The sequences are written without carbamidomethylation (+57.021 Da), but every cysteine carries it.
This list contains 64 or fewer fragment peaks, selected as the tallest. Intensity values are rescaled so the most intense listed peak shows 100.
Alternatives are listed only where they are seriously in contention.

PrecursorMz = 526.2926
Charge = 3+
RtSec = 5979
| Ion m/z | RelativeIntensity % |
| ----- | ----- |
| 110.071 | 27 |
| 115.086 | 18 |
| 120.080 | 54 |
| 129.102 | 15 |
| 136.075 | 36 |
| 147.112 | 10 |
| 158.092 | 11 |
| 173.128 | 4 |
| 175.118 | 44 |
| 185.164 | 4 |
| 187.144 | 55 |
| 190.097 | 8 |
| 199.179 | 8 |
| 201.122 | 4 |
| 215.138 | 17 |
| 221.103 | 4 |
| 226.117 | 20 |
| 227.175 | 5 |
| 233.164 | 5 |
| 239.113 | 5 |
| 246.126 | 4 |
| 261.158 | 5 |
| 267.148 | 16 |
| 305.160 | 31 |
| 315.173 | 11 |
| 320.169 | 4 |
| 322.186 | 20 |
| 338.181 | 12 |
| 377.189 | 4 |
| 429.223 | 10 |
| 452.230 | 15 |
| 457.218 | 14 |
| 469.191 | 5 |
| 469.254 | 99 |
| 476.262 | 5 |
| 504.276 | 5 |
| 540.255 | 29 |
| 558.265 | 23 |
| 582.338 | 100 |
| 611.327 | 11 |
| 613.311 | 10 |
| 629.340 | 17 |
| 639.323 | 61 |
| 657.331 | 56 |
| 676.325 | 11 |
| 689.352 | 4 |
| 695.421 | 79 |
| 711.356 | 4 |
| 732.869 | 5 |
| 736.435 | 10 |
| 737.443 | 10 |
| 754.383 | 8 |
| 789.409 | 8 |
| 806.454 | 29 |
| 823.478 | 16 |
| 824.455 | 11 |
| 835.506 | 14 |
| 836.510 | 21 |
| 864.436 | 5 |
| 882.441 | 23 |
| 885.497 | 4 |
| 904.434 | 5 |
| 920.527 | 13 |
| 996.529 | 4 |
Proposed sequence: YGVHTVPQLIFFR
Certainty: 99%
PTMs: none | Chemical formula: C77H113N19O17 | Theoretical neutral mass: 1575.8562 Da | Precursor error: -0.1 ppm | Bond coverage: 9 of 12 | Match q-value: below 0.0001
Peak annotations: y1 (175.118) | y2 (322.186) | y3 (469.254) | y4 (582.338) | y5 (695.421) | y6 (823.478) | y7 (920.527) | b4 (457.218) | b5 (558.265) | b6 (657.331) | b7 (754.383) | b8 (882.441) | y1-NH3 (158.092) | y2-NH3 (305.160) | y3-NH3 (452.230) | y6-NH3 (806.454) | b5-H2O (540.255) | b6-H2O (639.323) | b8-H2O (864.436) | a4 (429.223) | a6 (629.340) | int(TV-CO) (173.128) | int(LI-CO) (199.179) | int(TV) (201.122) | int(HT-H2O) (221.103) | int(PQ) (226.117) | int(LI) (227.175) | int(IF-CO) (233.164) | int(HT) (239.113) | int(IF) (261.158) | int(VHT-H2O) (320.169) | int(VHT) (338.181) | Imm-H (110.071) | Imm-F (120.080) | Imm-Y (136.075)

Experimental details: The sample originates from Mytilus edulis. Sample conditions: material: digestive gland mitochondria; extract: phosphoprotein enrichment; treatment: normoxic control. Protease used: trypsin. Acquired on Q Exactive.